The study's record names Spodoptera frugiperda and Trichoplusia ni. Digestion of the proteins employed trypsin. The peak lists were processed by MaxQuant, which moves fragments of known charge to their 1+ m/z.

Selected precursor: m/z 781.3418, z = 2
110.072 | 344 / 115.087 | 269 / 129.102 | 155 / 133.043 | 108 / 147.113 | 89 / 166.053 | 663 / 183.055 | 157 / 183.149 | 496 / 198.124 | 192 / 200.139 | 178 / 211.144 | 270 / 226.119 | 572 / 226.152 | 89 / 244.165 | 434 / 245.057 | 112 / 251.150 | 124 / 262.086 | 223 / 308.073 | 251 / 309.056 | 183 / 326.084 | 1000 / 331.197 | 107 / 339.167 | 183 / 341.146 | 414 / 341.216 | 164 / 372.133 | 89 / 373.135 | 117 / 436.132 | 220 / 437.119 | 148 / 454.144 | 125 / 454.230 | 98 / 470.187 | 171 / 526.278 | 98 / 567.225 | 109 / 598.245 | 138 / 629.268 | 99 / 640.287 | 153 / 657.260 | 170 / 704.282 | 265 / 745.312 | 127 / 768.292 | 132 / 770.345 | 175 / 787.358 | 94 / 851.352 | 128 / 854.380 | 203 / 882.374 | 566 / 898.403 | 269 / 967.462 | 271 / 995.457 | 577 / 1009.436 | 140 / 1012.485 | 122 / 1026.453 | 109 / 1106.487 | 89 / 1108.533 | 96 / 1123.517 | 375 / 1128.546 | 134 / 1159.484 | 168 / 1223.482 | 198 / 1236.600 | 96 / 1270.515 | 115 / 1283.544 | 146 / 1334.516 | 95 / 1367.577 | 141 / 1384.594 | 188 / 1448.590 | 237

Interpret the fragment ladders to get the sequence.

Precursor m/z 781.3418, charge 2+, neutral mass 1560.669 Da.

y series, C-terminal residue first, counted from water plus a proton (19.018):
y1 166.053: +147.035 = M(+15.99)
y2 326.084: +160.031 = C(+57.02)
y3 454.144: +128.060 = Q
y4 567.225: +113.081 = L/I
y5 704.282: +137.057 = H
y6 851.352: +147.070 = F
y? 1223.482: +372.130 = a stretch that the mass alone does not identify
y? 1448.590: +225.108 = tentatively P + Q, order unknown
MH+ - last y ion: 113.09 = L/I

Start at 1.007 (a proton) and follow the b series from the N-terminus:
b2 211.144: +210.137 = tentatively L/I + P, order unknown
b4 454.230: +243.086 = tentatively D + Q, or E + N, or G + W, order unknown
b? 995.457: +541.227 = a stretch that the mass alone does not identify
b? 1108.533: +113.076 = L/I
b? 1236.600: +128.067 = Q
Beyond the last b ion, up to the whole peptide (MH+, less water): 307.07 = tentatively C(+57.02) + M(+15.99), order unknown

b 211.144 plus y 1448.590 differs from the neutral mass plus two protons by 97.05 = P
b 211.144 plus y 1223.482 differs from the neutral mass plus two protons by 128.06 = Q
b 454.230 plus y 1223.482 differs from the neutral mass plus two protons by 115.03 = D
b 454.230 plus y 851.352 differs from the neutral mass plus two protons by 257.10 = tentatively A + W, or C(+57.02) + P, or E + Q, order unknown

What the steps support is LPQD[257.10 Da]FHLQC(cam)M(ox); they leave the rest open. Any L could be I.

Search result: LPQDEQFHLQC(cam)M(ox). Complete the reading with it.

EQ accounts for the 257.10 gap (calc. 257.101).
Its calculated mass is 1560.670 Da, and the precursor gives 1560.669.

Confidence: very high
Explained peaks: {"Imm-H": 110.072, "Imm-C(cam)": 133.043, "y1": 166.053, "a2": 183.149, "b2": 211.144, "y2-64": 262.086, "y2-18": 308.073, "y2": 326.084, "internal PQD": 341.146, "internal QDE": 373.135, "y3-18": 436.132, "y3-17": 437.119, "y3": 454.144, "b4": 454.230, "internal PQDE": 470.187, "internal QFHL": 526.278, "y4": 567.225, "internal PQDEQ": 598.245, "y5-64": 640.287, "y5": 704.282, "internal PQDEQF": 745.312, "y6-64": 787.358, "y6": 851.352, "a8": 967.462, "b8": 995.457, "b9": 1108.533, "y9-64": 1159.484, "y9": 1223.482, "b10": 1236.600, "y10-17": 1334.516, "y11-64": 1384.594, "y11": 1448.590}